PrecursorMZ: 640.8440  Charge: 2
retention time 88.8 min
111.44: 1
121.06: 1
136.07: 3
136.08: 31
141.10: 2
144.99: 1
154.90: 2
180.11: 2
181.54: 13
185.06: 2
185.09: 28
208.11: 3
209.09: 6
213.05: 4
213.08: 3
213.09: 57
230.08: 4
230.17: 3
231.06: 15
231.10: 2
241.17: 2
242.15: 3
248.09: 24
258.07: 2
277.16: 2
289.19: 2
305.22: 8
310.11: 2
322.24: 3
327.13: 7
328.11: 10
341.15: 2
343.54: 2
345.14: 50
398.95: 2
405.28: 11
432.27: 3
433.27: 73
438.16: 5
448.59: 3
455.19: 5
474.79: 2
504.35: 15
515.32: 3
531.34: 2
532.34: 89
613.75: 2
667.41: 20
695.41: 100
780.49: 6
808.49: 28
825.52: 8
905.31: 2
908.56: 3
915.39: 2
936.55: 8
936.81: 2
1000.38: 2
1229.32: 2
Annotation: 248.09 y2, 345.14 y3, 433.27 b1, 532.34 b2, 695.41 b3, 808.49 b4, 936.55 b5, 230.08 y2-H2O, 231.06 y2-NH3, 327.13 y3-H2O, 328.11 y3-NH3, 455.19 y4-H2O, 515.32 b2-NH3, 405.28 a1, 504.35 a2, 667.41 a3, 780.49 a4, 908.56 a5, 185.09 int PD-CO, 213.09 int PD, 242.15 int IQ, 277.16 int YI, 341.15 int QPD, 136.08 immonium Y, 305.22 cleaved tag
Best match: (tmtpro)-QVYIQPDN
Assignment confidence: very high
Precursor error: +0.1 ppm | Explained intensity: 86% | Cleavages seen: 6 of 7 | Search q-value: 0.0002 | Source protein: F-actin-capping protein subunit beta (Capzb, P47757) | Location: 270-277 | Protein's organism: Mus musculus | Stretches of unproven order: D7-N8

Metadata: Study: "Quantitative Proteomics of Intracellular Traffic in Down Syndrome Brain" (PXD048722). The sample analysed here came from Mus musculus. Recorded for this sample: strain: Ts65Dn x B6C3F1 offspring; material: cerebral cortex synaptic fraction; extract: Triton-insoluble synaptic fraction. The peptides come from proteins digested with trypsin. The spectra were recorded on Orbitrap Fusion.